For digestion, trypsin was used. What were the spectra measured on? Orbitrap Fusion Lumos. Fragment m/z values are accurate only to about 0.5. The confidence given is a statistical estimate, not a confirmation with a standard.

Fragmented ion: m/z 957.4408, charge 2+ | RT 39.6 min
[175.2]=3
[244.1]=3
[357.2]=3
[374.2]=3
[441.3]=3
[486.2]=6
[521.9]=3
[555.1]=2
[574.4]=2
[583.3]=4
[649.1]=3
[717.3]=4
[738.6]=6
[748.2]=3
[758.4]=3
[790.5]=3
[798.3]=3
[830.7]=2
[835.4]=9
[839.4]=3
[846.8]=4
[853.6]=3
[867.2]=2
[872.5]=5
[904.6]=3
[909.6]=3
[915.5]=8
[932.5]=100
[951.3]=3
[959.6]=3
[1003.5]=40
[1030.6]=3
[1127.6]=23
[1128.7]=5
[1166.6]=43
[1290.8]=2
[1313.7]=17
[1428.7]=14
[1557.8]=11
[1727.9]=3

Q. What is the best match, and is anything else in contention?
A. WGLEDFYAPPSEFAER 99%

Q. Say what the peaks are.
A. 175.2 is y1, 738.6 is y6, 835.4 is y7, 932.5 is y8, 1003.5 is y9, 1166.6 is y10, 1313.7 is y11, 1428.7 is y12, 1557.8 is y13, 1727.9 is y15, 244.1 is b2, 486.2 is b4, 748.2 is b6, 915.5 is y8-NH3, 583.3 is b5-H2O

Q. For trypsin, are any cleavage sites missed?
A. No missed sites.